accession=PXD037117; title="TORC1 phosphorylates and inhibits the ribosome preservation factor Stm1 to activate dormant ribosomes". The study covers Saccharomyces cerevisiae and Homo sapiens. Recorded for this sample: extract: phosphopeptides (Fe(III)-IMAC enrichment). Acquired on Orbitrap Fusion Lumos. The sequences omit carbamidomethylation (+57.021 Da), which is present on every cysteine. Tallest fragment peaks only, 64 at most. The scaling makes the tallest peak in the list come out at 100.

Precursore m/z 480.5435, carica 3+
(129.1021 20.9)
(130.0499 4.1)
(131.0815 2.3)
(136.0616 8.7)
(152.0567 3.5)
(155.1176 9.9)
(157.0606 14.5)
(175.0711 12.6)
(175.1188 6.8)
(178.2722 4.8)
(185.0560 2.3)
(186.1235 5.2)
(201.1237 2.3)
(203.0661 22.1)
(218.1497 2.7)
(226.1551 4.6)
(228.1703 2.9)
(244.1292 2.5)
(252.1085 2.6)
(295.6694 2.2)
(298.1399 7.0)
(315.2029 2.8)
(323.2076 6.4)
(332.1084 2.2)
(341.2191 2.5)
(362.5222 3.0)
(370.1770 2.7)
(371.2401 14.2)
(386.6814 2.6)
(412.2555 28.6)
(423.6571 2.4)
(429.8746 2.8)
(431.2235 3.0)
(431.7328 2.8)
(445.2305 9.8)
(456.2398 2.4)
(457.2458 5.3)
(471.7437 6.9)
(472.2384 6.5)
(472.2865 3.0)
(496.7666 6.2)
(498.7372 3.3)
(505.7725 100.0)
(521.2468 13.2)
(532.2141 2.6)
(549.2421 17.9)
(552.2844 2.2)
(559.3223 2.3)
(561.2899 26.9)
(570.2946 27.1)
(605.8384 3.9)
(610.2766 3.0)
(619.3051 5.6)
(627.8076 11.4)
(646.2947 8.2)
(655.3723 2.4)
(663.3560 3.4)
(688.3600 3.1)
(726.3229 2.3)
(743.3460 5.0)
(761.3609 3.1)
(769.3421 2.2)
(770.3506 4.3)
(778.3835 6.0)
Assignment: SDEPS(+79.97)RESTPVR - 95%
Modified residues: phosphorylation on S5; Precursor error: -0.2 ppm; Backbone bonds with an ion: 7 of 11; Precursor neutral mass: 1438.609 Da
Matched peaks:
175.07 → a2
175.12 → y1
185.06 → b2-H2O
186.12 → y3²⁺
203.07 → b2
332.11 → b3
370.18 → y9³⁺
371.24 → y3
457.25 → y8-H3PO4²⁺
472.29 → y4
505.77 → y9-H3PO4²⁺
559.32 → y5
570.29 → y10-H3PO4²⁺
610.28 → y10-H2O²⁺
627.81 → y11-H3PO4²⁺
688.36 → y6